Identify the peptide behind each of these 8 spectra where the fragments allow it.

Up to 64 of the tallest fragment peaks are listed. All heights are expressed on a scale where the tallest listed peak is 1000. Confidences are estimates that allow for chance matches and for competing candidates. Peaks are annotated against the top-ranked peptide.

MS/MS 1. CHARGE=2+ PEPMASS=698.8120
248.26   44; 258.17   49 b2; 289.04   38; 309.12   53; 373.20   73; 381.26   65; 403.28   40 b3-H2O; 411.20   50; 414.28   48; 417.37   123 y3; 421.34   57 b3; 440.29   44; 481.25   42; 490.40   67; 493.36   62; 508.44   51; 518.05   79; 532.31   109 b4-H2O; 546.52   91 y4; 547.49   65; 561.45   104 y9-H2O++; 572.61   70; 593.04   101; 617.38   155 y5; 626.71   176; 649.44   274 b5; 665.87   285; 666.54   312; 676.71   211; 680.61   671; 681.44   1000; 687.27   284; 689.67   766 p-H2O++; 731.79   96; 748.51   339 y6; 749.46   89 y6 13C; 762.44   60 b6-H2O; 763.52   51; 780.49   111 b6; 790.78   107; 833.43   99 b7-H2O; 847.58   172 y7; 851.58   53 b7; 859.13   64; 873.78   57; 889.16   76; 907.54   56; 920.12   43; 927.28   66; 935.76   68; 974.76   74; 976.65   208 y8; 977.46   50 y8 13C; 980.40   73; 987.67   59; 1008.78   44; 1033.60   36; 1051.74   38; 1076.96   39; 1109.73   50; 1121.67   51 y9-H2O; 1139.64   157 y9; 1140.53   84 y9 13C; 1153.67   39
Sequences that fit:
1) (+42.01)-SQYEVMAEQNR (confidence 80%)
2) other (confidence 20%)
Precursor neutral mass: 1395.609 Da

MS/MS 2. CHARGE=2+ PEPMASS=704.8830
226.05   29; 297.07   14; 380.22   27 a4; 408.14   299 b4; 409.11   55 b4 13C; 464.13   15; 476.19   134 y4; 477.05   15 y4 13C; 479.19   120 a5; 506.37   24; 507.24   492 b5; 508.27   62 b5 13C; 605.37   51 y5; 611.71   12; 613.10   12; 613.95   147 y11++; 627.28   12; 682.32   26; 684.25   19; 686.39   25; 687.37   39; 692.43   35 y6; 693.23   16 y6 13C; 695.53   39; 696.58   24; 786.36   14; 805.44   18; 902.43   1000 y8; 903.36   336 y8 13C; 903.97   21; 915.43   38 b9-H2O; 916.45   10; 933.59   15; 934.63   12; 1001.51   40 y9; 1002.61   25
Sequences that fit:
1) (+26.02)-VGPQVPLSEPGFR (confidence 90%)
Protein: Epidermal growth factor receptor kinase substrate 8-like protein 2 (EPS8L2, Q9H6S3)
Precursor neutral mass: 1407.751 Da

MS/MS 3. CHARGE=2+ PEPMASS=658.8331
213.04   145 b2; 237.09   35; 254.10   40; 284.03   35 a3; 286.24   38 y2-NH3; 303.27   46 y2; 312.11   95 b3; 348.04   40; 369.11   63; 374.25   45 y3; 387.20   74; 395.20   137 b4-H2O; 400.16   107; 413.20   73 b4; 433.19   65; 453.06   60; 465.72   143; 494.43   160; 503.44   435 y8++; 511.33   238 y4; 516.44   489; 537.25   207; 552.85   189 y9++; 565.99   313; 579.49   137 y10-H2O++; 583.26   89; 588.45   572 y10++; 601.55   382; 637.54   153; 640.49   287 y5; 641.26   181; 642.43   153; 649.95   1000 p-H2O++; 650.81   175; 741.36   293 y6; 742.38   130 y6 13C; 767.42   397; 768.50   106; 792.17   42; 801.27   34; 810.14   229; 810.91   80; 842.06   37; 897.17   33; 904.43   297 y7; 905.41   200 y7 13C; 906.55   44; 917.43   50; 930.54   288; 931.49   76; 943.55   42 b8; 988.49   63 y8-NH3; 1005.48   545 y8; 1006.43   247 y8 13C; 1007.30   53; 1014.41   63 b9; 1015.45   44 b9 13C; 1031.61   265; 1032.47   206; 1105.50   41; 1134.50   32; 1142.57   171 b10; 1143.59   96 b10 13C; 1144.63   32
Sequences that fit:
1) (+26.02)-DAVTYTEHAKR (confidence 65%)
2) other (confidence 35%)
Precursor neutral mass: 1315.652 Da

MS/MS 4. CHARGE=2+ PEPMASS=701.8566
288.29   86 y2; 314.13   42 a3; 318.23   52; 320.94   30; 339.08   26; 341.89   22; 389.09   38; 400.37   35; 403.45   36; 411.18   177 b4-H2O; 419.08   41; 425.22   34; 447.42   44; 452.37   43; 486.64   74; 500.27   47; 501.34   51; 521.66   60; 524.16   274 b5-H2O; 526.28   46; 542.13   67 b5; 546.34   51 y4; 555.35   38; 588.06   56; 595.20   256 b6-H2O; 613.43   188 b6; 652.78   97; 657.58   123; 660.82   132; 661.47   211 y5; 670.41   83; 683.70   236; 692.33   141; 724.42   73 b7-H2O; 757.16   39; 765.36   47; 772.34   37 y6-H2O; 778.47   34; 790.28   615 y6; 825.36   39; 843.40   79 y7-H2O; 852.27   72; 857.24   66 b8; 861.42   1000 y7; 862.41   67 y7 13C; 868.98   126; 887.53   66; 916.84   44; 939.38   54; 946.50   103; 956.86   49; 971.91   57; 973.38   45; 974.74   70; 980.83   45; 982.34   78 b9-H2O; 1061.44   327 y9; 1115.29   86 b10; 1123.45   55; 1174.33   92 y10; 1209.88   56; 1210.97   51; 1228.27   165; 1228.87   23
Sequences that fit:
1) DIISIAEDE(+14.02)DLR (confidence 80%)
2) DIISIAEDED(+14.02)LR (confidence 5%)
Protein: X-ray repair cross-complementing protein 6 (XRCC6, P12956)
Precursor neutral mass: 1401.699 Da

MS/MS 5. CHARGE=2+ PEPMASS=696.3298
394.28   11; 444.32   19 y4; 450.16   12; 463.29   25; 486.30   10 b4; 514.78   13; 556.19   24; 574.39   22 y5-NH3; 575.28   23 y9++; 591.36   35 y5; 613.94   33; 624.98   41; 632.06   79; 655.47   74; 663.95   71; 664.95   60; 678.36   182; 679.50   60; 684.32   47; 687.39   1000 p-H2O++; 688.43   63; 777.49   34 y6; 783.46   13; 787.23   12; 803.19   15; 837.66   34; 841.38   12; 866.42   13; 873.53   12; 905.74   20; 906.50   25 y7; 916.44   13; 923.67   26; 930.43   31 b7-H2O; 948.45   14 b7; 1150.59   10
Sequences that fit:
1) (+42.01)-AEDKEWM(+15.99)PVTK (confidence 85%)
2) other (confidence 15%)
Protein: Small ribosomal subunit protein uS5 (RPS2, P15880)
Precursor neutral mass: 1390.645 Da

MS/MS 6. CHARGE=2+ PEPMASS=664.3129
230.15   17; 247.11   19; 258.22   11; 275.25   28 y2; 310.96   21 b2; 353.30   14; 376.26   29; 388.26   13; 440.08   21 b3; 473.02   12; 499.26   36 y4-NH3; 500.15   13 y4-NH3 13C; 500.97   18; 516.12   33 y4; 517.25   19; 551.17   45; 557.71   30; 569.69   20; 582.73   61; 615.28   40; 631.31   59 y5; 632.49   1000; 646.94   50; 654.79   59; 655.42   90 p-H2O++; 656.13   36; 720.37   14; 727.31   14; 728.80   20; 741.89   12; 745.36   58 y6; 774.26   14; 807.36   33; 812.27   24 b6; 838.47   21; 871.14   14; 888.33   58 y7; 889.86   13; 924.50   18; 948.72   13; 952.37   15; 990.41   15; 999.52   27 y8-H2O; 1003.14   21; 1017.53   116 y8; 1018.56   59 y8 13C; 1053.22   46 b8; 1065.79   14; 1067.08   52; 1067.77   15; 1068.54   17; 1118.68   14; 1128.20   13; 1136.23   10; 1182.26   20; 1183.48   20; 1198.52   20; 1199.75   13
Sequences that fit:
1) YM(+15.99)EE(+14.02)NDQLKK (confidence 85%)
2) other (confidence 15%)
Protein: B-cell receptor-associated protein 31 (BCAP31, P51572)
Precursor neutral mass: 1326.611 Da

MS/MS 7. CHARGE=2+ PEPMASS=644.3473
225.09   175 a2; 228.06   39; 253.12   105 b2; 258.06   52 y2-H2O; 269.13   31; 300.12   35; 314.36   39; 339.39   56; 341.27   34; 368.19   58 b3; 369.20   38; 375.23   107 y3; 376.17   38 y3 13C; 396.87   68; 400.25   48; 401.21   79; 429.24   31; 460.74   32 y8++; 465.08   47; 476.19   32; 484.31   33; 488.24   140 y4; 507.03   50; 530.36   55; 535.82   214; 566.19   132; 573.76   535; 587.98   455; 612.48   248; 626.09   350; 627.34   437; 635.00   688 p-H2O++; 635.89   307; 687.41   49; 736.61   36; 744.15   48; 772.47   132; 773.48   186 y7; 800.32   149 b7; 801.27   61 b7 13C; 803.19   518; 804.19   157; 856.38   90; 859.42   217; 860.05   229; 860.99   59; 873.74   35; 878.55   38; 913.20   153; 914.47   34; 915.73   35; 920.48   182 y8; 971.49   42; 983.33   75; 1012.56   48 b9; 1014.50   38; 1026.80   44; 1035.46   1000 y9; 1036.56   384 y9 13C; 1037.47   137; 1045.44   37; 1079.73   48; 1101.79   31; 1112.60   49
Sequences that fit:
1) (+26.02)-LLDM(+15.99)DGIIVEK (confidence 80%)
2) other (confidence 20%)
Precursor neutral mass: 1286.680 Da

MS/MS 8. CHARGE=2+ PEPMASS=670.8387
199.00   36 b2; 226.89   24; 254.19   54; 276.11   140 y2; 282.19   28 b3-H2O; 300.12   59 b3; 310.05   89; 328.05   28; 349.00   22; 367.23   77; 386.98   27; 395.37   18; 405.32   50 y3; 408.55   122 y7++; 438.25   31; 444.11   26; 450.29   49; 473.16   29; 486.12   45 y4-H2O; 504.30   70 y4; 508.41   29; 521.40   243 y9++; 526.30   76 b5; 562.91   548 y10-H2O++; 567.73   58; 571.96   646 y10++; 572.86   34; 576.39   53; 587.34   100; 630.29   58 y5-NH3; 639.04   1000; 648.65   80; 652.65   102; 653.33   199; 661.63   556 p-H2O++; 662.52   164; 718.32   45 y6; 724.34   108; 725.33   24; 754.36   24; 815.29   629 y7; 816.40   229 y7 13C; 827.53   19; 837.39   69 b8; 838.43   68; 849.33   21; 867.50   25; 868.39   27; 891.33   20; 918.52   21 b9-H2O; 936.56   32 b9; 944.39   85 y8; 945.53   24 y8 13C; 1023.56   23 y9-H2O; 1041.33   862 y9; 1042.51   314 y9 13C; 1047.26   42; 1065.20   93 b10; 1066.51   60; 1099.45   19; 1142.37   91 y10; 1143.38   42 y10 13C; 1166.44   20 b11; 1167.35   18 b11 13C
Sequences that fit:
1) TPTPEPAE(+14.02)VETR (confidence 90%)
Protein: Nuclear receptor-binding protein (NRBP1, Q9UHY1)
Precursor neutral mass: 1339.663 Da

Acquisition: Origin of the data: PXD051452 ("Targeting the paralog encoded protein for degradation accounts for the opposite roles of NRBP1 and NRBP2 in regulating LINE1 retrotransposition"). Organism: Homo sapiens. The study asks how the paralogous pseudokinases NRBP1 and NRBP2 regulate LINE1 retrotransposition. Endogenous NRBP1/2 was immunoprecipitated from MCF-7 cells with an antibody recognising both proteins and compared with a normal rabbit IgG control, in three replicates, to define the interactome. The protein sample was treated with trypsin for digestion. Fragment m/z values are accurate only to about 0.5.